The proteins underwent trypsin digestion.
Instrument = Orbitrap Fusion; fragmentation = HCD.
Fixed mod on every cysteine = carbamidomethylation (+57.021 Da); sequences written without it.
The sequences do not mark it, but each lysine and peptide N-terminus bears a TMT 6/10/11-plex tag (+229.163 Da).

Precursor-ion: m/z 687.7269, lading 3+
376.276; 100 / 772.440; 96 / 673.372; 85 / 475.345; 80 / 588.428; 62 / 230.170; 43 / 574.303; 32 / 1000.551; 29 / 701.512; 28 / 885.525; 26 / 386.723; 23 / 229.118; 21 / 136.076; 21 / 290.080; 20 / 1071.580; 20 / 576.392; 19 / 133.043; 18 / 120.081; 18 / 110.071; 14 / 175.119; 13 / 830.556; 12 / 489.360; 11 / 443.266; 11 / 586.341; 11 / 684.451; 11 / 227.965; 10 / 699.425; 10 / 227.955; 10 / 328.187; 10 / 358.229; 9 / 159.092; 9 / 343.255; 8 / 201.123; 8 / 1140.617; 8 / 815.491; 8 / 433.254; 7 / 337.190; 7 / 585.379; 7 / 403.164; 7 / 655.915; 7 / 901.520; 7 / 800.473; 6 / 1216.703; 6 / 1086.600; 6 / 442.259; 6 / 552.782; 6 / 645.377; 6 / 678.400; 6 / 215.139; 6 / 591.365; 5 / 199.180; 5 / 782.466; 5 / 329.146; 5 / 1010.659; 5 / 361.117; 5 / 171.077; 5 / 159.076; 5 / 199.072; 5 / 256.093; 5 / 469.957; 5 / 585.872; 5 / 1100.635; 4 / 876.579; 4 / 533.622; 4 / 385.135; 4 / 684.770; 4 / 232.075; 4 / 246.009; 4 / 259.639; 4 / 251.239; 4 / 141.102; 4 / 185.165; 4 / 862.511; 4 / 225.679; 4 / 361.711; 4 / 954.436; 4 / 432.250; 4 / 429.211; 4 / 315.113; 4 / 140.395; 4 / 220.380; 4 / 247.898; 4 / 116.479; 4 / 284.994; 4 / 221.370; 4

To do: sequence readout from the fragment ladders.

Precursor (3+) at m/z 687.7269: neutral mass 2060.159 Da.

With water plus a proton (19.018) as the starting point, the y ladder from the C-terminus reads:
y1 376.276: +357.258 = K(+229.16)
y2 475.345: +99.069 = V
y3 588.428: +113.083 = L/I
y4 701.512: +113.084 = L/I
y5 830.556: +129.044 = E
What remains between the final y ion and the whole peptide (MH+)? 1230.61 = unidentified residues

Reading the b ions from the N-terminus, with a proton (1.007) as the start:
b1 358.229: +357.222 = Q with the terminal +229.16
b3 574.303: +216.074 = a gap, perhaps D + T, or E + S
b4 673.372: +99.069 = V
b5 772.440: +99.068 = V
b6 885.525: +113.085 = L/I
b7 1000.551: +115.026 = D
b8 1071.580: +71.029 = A

From b 1071.580, y 830.556 and the neutral mass: 160.04 = C(+57.02)

The steps fix Q[216.074 Da]VVLDACELLVK, where a mass stands for residues that they leave open. L is written for L/I.

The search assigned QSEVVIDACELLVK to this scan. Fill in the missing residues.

SE weighs 216.075, for the gap of 216.074.
The peptide's calculated mass is 2060.159 Da.

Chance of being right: 99%
Fragment assignments: 376.276 (y1), 772.440 (b5), 673.372 (b4), 475.345 (y2), 588.428 (y3), 230.170 (cleaved tag), 574.303 (b3), 1000.551 (b7), 701.512 (y4), 885.525 (b6), 229.118 (int(EV)), 290.080 (int(CE)), 1071.580 (b8), 133.043 (immonium C(cam)), 830.556 (y5), 328.187 (int(EVV)), 358.229 (b1), 201.123 (int(EV-CO)), 403.164 (int(CEL)), 645.377 (a4), 361.117 (int(ACE)), 232.075 (int(AC))